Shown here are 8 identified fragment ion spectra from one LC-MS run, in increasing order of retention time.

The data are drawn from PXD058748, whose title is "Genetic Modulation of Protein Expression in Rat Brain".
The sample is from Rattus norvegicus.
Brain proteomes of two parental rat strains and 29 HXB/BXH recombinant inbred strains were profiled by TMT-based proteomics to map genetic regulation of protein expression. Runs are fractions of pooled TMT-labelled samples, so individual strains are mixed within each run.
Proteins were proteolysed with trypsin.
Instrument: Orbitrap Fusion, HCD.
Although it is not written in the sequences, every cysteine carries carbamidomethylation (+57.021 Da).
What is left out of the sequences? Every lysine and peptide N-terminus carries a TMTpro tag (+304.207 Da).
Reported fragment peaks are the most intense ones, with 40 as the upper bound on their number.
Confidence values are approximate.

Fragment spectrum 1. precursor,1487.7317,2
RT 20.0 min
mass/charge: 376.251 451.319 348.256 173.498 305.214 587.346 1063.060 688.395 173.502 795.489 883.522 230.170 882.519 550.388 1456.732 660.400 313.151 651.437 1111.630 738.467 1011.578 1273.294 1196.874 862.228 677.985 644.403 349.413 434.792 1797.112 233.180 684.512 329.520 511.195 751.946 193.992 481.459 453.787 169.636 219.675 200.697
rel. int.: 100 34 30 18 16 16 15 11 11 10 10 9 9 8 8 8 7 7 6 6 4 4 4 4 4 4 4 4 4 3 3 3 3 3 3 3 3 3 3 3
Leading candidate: APNTPASGANGDGSM(+15.99)SQTQSGSTVK
Est. probability: 90%
Other contenders: none found
Precursor error: -3.6 ppm; Share of listed intensity explained: 68%; Protein's organism: Achromobacter lyticus
Identified fragments: 376.251 (b1), 451.319 (y1), 348.256 (a1), 305.214 (intact tag), 587.346 (b3), 688.395 (b4), 795.489 (y5), 882.519 (y6), 550.388 (y2), 1456.732 (y11-NH3), 660.400 (a4), 313.151 (internal PNT), 651.437 (y3), 1111.630 (y8), 738.467 (y4)

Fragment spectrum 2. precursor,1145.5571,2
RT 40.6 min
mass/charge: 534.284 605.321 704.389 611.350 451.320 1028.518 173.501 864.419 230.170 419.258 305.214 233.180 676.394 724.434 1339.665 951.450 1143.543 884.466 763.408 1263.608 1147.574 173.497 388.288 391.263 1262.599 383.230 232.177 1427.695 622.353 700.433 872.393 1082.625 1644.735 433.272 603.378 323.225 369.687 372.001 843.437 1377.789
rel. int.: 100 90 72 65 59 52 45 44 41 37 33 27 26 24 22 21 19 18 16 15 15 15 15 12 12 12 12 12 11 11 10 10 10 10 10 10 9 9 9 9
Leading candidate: NDAVCSPVDGSCICK
Est. probability: 99%
Other contenders: none found
Precursor error: -2.3 ppm; Share of listed intensity explained: 70%; Protein's organism: Rattus norvegicus
Identified fragments: 534.284 (b2), 605.321 (b3), 704.389 (b4), 611.350 (y2), 451.320 (y1), 1028.518 (y6), 864.419 (b5), 419.258 (b1), 305.214 (intact tag), 676.394 (a4), 724.434 (y3), 1339.665 (y9), 951.450 (b6), 1143.543 (y7), 884.466 (y4), 1263.608 (b9 isotope), 1147.574 (b8), 391.263 (a1), 1262.599 (b9)

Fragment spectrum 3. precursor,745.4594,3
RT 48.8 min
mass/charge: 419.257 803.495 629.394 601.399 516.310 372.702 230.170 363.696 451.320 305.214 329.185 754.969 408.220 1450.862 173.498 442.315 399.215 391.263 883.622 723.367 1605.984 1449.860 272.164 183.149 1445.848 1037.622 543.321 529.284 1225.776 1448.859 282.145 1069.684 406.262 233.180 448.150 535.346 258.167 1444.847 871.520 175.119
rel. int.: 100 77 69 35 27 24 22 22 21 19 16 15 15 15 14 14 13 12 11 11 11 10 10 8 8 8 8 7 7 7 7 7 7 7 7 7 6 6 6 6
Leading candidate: NPLPPSVGVADKK
Est. probability: 99%
Other contenders: none found
Precursor error: -2.3 ppm; Share of listed intensity explained: 63%; Protein's organism: Rattus norvegicus
Identified fragments: 419.257 (b1), 803.495 (y10 2+), 629.394 (b3), 601.399 (a3), 516.310 (b2), 451.320 (y1), 305.214 (intact tag), 754.969 (y9 2+), 442.315 (y2 2+), 391.263 (a1), 883.622 (y2), 1605.984 (y10), 1225.776 (y6), 282.145 (internal PPS), 1069.684 (y4), 535.346 (y4 2+)

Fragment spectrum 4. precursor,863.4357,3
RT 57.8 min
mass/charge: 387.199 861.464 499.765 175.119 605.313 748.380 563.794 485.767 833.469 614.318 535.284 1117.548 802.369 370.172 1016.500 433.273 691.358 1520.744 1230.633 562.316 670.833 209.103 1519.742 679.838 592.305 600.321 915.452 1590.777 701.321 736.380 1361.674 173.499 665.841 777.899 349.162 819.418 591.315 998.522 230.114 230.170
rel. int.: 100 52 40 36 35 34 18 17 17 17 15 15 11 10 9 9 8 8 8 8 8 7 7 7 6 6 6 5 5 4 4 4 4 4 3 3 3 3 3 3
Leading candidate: QEEGLHAGTMLTTLTAQDPDR
Est. probability: 99%
Other contenders: none found
Precursor error: -0.8 ppm; Share of listed intensity explained: 91%; Protein's organism: Rattus norvegicus
Identified fragments: 387.199 (y3), 861.464 (b5), 499.765 (b6 2+), 175.119 (y1), 605.313 (b9-H2O 2+), 748.380 (b4), 563.794 (b8 2+), 833.469 (a5), 614.318 (b9 2+), 535.284 (b7 2+), 1117.548 (y10), 802.369 (y7), 370.172 (y3-NH3), 1016.500 (y9), 433.273 (b1), 691.358 (b3), 1520.744 (y14 isotope), 1230.633 (y11), 562.316 (b2), 670.833 (b10-H2O 2+), 209.103 (internal HA), 1519.742 (y14), 679.838 (b10 2+), 915.452 (y8), 1590.777 (y15), 701.321 (y6), 736.380 (b11 2+), 1361.674 (y12), 777.899 (b12-H2O 2+), 998.522 (b6), 230.114 (internal AGT)

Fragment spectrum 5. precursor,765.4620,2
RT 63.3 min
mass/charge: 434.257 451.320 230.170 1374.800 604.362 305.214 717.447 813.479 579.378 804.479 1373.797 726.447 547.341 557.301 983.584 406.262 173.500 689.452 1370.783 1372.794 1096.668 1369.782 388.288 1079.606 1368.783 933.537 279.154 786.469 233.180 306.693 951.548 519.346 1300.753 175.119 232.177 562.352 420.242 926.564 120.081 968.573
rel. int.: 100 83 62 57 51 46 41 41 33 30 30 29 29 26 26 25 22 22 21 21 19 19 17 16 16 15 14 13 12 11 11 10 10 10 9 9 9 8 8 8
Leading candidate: ELGLSFQK
Est. probability: 99%
Other contenders: none found
Precursor error: -1.0 ppm; Share of listed intensity explained: 64%; Protein's organism: Rattus norvegicus
Identified fragments: 434.257 (b1), 451.320 (y1), 604.362 (b3), 305.214 (intact tag), 717.447 (b4), 813.479 (y4), 579.378 (y2), 804.479 (b5), 726.447 (y3), 547.341 (b2), 983.584 (y6), 406.262 (a1), 689.452 (a4), 1096.668 (y7), 1079.606 (b7), 933.537 (b6-H2O), 786.469 (b5-H2O), 951.548 (b6), 519.346 (a2), 562.352 (y2-NH3), 926.564 (y5), 120.081 (F immonium)

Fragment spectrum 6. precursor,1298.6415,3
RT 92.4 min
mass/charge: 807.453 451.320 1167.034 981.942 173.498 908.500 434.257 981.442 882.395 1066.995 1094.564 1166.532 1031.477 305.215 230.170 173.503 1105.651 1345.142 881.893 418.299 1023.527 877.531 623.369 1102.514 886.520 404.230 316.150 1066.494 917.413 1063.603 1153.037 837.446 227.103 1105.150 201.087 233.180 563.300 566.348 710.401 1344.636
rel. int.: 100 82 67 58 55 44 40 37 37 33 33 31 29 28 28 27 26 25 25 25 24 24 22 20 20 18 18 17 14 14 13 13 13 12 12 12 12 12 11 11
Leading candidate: EEGGENRDQAQEDAQVAAEILEIADTPSGDK
Est. probability: 99%
Other contenders: none found
Precursor error: -0.8 ppm; Share of listed intensity explained: 67%
Identified fragments: 807.453 (y5), 451.320 (y1), 1167.034 (b19 2+ isotope), 981.942 (b15 2+ isotope), 908.500 (y6), 434.257 (b1), 981.442 (b15 2+), 882.395 (b13 2+ isotope), 1066.995 (b17 2+ isotope), 1094.564 (y8), 1166.532 (b19 2+), 305.215 (intact tag), 881.893 (b13 2+), 1023.527 (y7), 623.369 (y3), 404.230 (y5 2+), 1066.494 (b17 2+), 917.413 (b14 2+), 837.446 (y13-H2O 2+), 201.087 (internal AE), 563.300 (b2), 566.348 (y2), 710.401 (y4)

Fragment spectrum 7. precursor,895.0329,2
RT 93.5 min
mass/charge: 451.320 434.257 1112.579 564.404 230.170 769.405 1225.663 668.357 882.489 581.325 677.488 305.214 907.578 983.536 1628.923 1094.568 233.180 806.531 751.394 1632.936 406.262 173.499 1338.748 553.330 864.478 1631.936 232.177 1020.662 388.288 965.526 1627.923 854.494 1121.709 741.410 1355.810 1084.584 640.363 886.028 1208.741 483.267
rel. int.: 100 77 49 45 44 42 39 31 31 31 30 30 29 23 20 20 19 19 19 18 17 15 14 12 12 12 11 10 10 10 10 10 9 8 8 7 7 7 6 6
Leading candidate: EFSTLTELLK
Est. probability: 99%
Other contenders: none found
Precursor error: -1.0 ppm; Share of listed intensity explained: 82%
Identified fragments: 451.320 (y1), 434.257 (b1), 1112.579 (b7), 564.404 (y2), 769.405 (b4), 1225.663 (b8), 668.357 (b3), 882.489 (b5), 581.325 (b2), 677.488 (y3), 305.214 (intact tag), 907.578 (y5), 983.536 (b6), 1094.568 (b7-H2O), 806.531 (y4), 751.394 (b4-H2O), 406.262 (a1), 1338.748 (b9), 553.330 (a2), 864.478 (b5-H2O), 1020.662 (y6), 965.526 (b6-H2O), 854.494 (a5), 1121.709 (y7), 741.410 (a4), 1355.810 (y9), 1084.584 (a7), 640.363 (a3), 886.028 (p-H2O 2+), 1208.741 (y8)

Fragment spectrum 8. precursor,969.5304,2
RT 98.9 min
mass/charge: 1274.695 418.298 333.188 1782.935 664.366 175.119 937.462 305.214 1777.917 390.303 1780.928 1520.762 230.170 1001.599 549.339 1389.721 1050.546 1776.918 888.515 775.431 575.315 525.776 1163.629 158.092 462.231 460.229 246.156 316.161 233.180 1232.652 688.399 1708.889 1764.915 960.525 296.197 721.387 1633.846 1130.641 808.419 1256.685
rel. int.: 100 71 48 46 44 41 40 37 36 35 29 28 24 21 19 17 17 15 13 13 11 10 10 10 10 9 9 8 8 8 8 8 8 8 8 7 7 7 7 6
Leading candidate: LMDGSEILSLLESAR
Est. probability: 99%
Other contenders: none found
Precursor error: -0.1 ppm; Share of listed intensity explained: 76%
Identified fragments: 1274.695 (y12), 418.298 (b1), 333.188 (y3), 664.366 (b3), 175.119 (y1), 937.462 (b6), 305.214 (intact tag), 390.303 (a1), 1520.762 (y14), 1001.599 (y9), 549.339 (b2), 1389.721 (y13), 1050.546 (b7), 888.515 (y8), 775.431 (y7), 575.315 (y5), 1163.629 (b8), 158.092 (y1-NH3), 462.231 (y4), 246.156 (y2), 316.161 (y3-NH3), 1232.652 (b9-H2O), 688.399 (y6), 960.525 (p-H2O 2+), 721.387 (b4), 1130.641 (y10), 808.419 (b5), 1256.685 (y12-H2O)